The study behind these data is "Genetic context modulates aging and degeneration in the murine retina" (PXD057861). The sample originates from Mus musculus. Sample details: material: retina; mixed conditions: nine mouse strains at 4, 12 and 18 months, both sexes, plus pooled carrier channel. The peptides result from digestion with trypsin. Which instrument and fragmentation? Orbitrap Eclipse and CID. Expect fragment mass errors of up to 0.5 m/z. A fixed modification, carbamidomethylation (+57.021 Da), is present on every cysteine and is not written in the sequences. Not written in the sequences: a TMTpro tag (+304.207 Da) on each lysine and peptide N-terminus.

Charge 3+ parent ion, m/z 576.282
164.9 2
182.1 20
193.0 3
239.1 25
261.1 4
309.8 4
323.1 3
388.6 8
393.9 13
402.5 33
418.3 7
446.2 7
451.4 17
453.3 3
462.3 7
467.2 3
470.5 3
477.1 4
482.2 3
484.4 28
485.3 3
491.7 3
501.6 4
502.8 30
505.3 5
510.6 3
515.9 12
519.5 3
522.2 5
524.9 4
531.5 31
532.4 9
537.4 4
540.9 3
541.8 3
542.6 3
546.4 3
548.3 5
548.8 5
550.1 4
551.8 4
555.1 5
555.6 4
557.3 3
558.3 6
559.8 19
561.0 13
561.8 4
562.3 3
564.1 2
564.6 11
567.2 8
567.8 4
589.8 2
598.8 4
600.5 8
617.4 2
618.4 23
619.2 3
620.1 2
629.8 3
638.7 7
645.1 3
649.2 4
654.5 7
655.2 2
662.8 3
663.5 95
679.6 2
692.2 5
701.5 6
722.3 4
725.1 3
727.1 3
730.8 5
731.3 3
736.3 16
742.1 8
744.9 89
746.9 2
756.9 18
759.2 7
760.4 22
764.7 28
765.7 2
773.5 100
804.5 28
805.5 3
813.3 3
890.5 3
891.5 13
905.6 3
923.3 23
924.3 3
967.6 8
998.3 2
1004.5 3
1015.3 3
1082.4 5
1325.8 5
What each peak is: y1 (182.1), y2 (239.1), y3 (402.5), y6 (760.4), y7 (923.3), b1 (418.3), b2 (531.5), b3 (618.4), b4 (804.5), b5 (967.6), b5++ (484.4), b8 (1325.8), b8++ (663.5), b9++ (744.9), b10++ (773.5), b3-H2O (600.5), b10-H2O++ (764.7), b2 iso1 (532.4), b3 iso1 (619.2), b4 iso1 (805.5), y7 iso1 (924.3)
What it could be:
  LISWYDNEYGY	99%
Calculated mass: 1725.8211 Da | Matched intensity: 58% | Cleavages seen: 8 of 10 | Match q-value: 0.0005 | Peptide ends: one end was not made by the enzyme | Order taken from the database: D6-E8